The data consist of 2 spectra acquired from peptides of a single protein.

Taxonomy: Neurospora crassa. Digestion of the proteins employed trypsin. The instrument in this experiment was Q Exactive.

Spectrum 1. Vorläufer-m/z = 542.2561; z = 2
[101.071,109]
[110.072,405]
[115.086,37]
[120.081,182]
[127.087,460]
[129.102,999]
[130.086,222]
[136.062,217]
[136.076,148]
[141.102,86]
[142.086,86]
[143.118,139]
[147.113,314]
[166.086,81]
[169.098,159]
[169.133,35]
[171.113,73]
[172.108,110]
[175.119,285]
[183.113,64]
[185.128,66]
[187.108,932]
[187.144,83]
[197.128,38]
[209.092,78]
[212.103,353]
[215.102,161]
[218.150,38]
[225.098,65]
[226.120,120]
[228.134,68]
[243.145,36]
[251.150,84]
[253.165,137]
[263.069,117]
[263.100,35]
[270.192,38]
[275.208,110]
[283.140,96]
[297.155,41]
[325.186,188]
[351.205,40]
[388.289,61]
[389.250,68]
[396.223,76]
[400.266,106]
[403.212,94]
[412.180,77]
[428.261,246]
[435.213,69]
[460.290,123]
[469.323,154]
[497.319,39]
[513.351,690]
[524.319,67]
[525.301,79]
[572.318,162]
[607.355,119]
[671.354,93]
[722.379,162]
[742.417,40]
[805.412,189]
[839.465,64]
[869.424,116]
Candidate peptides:
1. DVM(ox)DFANKK - good
Identified fragments: y1-H2O = 129.10, a2 = 187.11, y1 = 147.11, y1-NH3 = 130.09, immonium F = 120.08, y6 = 722.38, b2 = 215.10, y4 = 460.29, y5 = 607.36, y7 = 869.42, y2 = 275.21, y7-CH4SO(2+) = 403.21, y7(2+) = 435.21, y3 = 389.25

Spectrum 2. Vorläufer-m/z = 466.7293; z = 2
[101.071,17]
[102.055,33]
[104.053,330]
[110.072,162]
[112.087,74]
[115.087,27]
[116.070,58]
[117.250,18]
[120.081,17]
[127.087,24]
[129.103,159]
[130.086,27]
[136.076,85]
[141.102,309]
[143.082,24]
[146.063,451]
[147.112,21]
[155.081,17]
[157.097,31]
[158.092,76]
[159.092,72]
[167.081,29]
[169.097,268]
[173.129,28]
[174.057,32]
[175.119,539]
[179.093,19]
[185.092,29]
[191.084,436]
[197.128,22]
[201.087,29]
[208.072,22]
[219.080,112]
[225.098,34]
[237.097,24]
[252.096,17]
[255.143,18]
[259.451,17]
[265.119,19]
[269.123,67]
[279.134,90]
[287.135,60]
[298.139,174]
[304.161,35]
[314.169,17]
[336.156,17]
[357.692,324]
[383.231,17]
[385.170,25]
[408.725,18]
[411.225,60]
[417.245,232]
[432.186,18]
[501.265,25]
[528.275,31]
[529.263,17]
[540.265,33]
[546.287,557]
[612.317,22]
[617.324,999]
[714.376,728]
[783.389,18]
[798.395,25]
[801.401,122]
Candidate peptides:
1. MSPAEIER - firm
Identified fragments: y5 = 617.32, y6 = 714.38, y4 = 546.29, y1 = 175.12, a2 = 191.08, immonium M = 104.05, y6(2+) = 357.69, internal-PA-CO = 141.10, internal-PA = 169.10, y3 = 417.25, internal-PAE = 298.14, y7 = 801.40, b2 = 219.08, y1-NH3 = 158.09, immonium R-NH3 = 112.09, internal-PAEI = 411.23, y2-NH3 = 287.14, y2 = 304.16, internal-PAEIE = 540.27, immonium E = 102.06, y4-H2O = 528.28, internal-SP-CO = 157.10, internal-AE = 201.09, internal-SP = 185.09, internal-SP-H2O = 167.08, internal-SPAE = 385.17, y4-NH3 = 529.26, internal-AEI = 314.17

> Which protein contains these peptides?
Mitochondrial-processing peptidase subunit beta (pep, P11913).

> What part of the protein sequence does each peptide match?
MSPAEIER (420-427), DVMDFANKK (436-444).

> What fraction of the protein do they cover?
They cover 4% of the protein, 17 of its 476 residues.